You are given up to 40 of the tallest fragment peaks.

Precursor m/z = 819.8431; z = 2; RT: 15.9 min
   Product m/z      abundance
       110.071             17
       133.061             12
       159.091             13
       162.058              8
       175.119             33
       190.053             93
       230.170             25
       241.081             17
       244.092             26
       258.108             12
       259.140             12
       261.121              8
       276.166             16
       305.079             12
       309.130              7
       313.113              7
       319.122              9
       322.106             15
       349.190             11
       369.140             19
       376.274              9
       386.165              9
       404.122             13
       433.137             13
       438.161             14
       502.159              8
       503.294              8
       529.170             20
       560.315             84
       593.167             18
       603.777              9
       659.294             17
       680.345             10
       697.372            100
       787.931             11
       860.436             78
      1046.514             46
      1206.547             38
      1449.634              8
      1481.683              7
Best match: [Acetyl]-M[Oxidation]DQC[Carbamidomethyl]WYHGNITR (firm, 99%)
Modified residues: acetylation on the N-terminus, oxidation on M1 and carbamidomethylation on C4; Intensity explained: 84%; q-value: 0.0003; Protein: phosphatidylinositol-3,4,5-trisphosphate 5-phosphatase (INPP5D, A0A8V0ZTL7); Protein's organism: Gallus gallus; Observed mass: 1637.672 Da
Peak assignments:
- y6, 697.372
- b1, 190.053
- y5, 560.315
- y7, 860.436
- y8, 1046.514
- y9, 1206.547
- y1, 175.119
- int DQ, 244.092
- b4-CH4SO, 529.170
- b3-CH4SO, 369.140
- b4, 593.167
- imm H, 110.071
- b2-CH4SO, 241.081
- y10-NH3 2+, 659.294
- y2, 276.166
- imm W, 159.091
- b3, 433.137
- int DQC[Carbamidomethyl], 404.122
- b2, 305.079
- y2-NH3, 259.140
- y6 2+, 349.190
- y6-NH3, 680.345
- y9 2+, 603.777
- y4, 503.294
- y11, 1449.634
- a1, 162.058
- int HGN, 309.130

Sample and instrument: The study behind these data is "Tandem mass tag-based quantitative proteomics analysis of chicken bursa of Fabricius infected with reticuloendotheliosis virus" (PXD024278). The biological source of the sample is Gallus gallus. Experimental condition: strain: specific-pathogen-free chicken; material: bursa of Fabricius; fraction: 5. Peptides were produced with trypsin as the protease. Data were collected with HCD fragmentation on Q Exactive Plus.